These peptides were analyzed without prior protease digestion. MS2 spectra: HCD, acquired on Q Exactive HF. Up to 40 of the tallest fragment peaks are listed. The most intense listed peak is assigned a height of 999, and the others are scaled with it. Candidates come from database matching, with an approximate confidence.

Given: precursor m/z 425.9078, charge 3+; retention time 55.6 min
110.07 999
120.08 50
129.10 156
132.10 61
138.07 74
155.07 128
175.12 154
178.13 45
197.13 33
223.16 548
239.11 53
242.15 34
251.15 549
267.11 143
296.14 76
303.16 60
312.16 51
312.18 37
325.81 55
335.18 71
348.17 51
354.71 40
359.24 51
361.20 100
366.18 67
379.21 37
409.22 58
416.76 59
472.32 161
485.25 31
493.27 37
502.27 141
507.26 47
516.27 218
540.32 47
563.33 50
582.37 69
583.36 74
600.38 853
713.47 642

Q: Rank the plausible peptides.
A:
1. HEVKEIGTHIL [confident]

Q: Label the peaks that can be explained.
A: imm(H) (110.07), b9 2+ (516.27), b2 (267.11), internal GTH (296.14), b3 (366.18), y1 (132.10), b5-H2O 2+ (303.16), internal IGTH (409.22), a2 (239.11), b5 2+ (312.16), b3-H2O (348.17), y5 (540.32), b9-H2O 2+ (507.26), y4 2+ (242.15)

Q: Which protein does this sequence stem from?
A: Trafficking protein particle complex subunit 13 (TRAPPC13, A5PLN9), residues 134 to 144.

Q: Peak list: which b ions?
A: b2, b3, b5 and b9.

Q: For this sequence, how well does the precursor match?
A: Referenced to the computed m/z of 425.9067, the error is +2.6 ppm.